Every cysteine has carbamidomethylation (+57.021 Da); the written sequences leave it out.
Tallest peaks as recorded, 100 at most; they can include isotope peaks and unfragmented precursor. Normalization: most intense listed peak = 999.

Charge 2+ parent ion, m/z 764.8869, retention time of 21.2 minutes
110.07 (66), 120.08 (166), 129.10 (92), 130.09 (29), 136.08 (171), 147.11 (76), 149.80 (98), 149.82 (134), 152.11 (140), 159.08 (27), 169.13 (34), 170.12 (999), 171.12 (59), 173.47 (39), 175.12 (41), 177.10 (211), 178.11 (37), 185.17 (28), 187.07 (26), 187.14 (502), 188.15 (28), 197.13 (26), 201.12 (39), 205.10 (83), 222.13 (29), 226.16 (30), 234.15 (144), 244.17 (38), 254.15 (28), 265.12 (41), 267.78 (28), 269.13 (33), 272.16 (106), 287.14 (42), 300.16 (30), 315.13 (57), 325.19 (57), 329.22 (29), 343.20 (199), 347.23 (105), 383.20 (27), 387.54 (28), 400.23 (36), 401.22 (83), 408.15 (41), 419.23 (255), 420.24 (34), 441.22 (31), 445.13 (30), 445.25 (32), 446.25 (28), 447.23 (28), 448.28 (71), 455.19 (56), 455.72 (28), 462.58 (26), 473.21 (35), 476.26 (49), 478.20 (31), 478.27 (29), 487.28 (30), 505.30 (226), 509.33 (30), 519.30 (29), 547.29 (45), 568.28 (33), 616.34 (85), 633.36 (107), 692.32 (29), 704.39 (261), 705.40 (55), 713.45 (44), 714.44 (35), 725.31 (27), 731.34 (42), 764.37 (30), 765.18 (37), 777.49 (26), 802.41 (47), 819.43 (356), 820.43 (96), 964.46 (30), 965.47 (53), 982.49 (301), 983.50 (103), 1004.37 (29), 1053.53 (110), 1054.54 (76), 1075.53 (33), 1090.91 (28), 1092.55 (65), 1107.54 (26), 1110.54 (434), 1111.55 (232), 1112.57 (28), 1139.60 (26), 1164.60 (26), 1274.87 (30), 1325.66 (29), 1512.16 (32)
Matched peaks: 1110.54 (y11), 819.43 (y8), 982.49 (y9), 704.39 (y7), 419.23 (b3), 1111.55 (y11 13C), 505.30 (y5), 177.10 (a2), 343.20 (internal K[hydroxyisobutyryl]GA), 136.08 (imm Y), 120.08 (imm F), 234.15 (y2), 1053.53 (y10), 633.36 (y6), 272.16 (internal K[hydroxyisobutyryl]G), 347.23 (y3), 983.50 (y9 13C), 820.43 (y8 13C), 129.10 (y1-H2O), 616.34 (y6-NH3), 205.10 (b2), 401.22 (b3-H2O), 147.11 (y1), 1054.54 (y10 13C), 448.28 (y4), 1092.55 (y11-H2O), 315.13 (internal DAQ), 705.40 (y7 13C), 965.47 (y9-NH3), 476.26 (b4), 802.41 (y8-NH3), 547.29 (b5), 287.14 (internal QGT), 201.12 (internal LS), 244.17 (internal K[hydroxyisobutyryl]G-CO), 178.11 (a2 13C), 420.24 (b3 13C), 269.13 (internal QGT-H2O), 519.30 (a5), 329.22 (y3-H2O), 130.09 (y1-NH3), 159.08 (internal GT), 187.07 (internal DA)
Likeliest peptide: GFK[hydroxyisobutyryl]GAYDAQGTLSK
Conf.: highly likely, 90%
Modifications: hydroxyisobutyrylation on K3 | Chemical formula: C68H105N17O23 | Calculated mass: 1527.7569 Da | Precursor mass error: +1.5 ppm | Explained intensity: 58% | Bonds covered: 12 of 13 | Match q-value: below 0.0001 | Residues the ladder does not order: G1-F2

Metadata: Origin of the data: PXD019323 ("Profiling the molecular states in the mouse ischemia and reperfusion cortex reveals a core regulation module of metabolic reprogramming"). The biological material was derived from Mus musculus. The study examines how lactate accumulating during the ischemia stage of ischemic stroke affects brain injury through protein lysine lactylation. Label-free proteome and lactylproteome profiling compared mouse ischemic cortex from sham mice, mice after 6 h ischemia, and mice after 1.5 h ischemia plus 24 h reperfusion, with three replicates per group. Protein cleavage by trypsin. Mass spectrometer Q Exactive Plus, fragmentation HCD.